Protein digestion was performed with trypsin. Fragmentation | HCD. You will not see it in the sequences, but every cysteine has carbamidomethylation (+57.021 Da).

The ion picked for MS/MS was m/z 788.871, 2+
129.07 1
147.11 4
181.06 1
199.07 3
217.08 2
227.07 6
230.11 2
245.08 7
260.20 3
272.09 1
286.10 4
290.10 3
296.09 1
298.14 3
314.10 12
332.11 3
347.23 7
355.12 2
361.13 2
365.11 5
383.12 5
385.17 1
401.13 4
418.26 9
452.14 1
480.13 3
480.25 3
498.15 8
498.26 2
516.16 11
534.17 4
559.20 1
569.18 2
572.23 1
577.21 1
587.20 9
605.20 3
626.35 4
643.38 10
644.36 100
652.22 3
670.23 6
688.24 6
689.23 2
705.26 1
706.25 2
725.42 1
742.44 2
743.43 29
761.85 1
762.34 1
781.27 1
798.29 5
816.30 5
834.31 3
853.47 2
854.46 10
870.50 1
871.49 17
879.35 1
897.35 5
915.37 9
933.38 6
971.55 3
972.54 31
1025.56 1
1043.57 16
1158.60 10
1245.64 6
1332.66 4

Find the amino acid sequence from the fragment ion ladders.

The precursor at m/z 788.871 with charge 2+ has a neutral mass of 1575.727 Da.

From a start of water plus a proton (19.018), the y ions read from the C-terminal end:
y1 147.11: +128.09 = K
y2 260.20: +113.09 = L/I
y3 347.23: +87.03 = S
y4 418.26: +71.03 = A
y6 644.36: +226.10 = a gap consistent with E + P
y7 743.43: +99.07 = V
y8 871.49: +128.06 = Q
y9 972.54: +101.05 = T
y10 1043.57: +71.03 = A
y11 1158.60: +115.03 = D
y12 1245.64: +87.04 = S
y13 1332.66: +87.02 = S
Delta (MH+ - last y): 244.07 = a gap consistent with D + E, or M(+15.99) + P

b ions: N-terminus first, starting mass one proton (1.007):
b2 245.08: +244.07 = a gap consistent with D + E, or M(+15.99) + P
b3 332.11: +87.03 = S
b5 534.17: +202.06 = a gap consistent with A + M, or D + S
b6 605.20: +71.03 = A
b7 706.25: +101.05 = T
b8 834.31: +128.06 = Q
b9 933.38: +99.07 = V

Result: (244.07 Da)SSDATQV(226.10 Da)ASLK, incomplete where a mass is shown. L is written for L/I.

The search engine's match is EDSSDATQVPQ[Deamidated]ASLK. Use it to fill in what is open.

244.07 Da is ED, whose residues add up to 244.070.
226.10 Da is PQ[Deamidated], whose residues add up to 226.095.
Calculated mass 1575.726 Da; observed 1575.727 Da.

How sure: 99%
Peak assignments: [(147.11, "y1"), (217.08, "a2"), (227.07, "b2-H2O"), (230.11, "int(TQ)"), (245.08, "b2"), (260.20, "y2"), (272.09, "int(DSS-H2O)"), (290.10, "int(DSS)"), (298.14, "int(PQ[Deamidated]A)"), (314.10, "b3-H2O"), (332.11, "b3"), (347.23, "y3"), (361.13, "int(SSDA)"), (385.17, "int(PQ[Deamidated]AS)"), (401.13, "b4-H2O"), (418.26, "y4"), (498.26, "int(PQ[Deamidated]ASL)"), (516.16, "b5-H2O"), (534.17, "b5"), (577.21, "a6"), (587.20, "b6-H2O"), (605.20, "b6"), (626.35, "y6-H2O"), (644.36, "y6"), (688.24, "b7-H2O"), (706.25, "b7"), (725.42, "y7-H2O"), (743.43, "y7"), (816.30, "b8-H2O"), (834.31, "b8"), (853.47, "y8-H2O"), (854.46, "y8-NH3"), (871.49, "y8"), (915.37, "b9-H2O"), (933.38, "b9"), (972.54, "y9"), (1025.56, "y10-H2O"), (1043.57, "y10"), (1158.60, "y11"), (1245.64, "y12"), (1332.66, "y13")]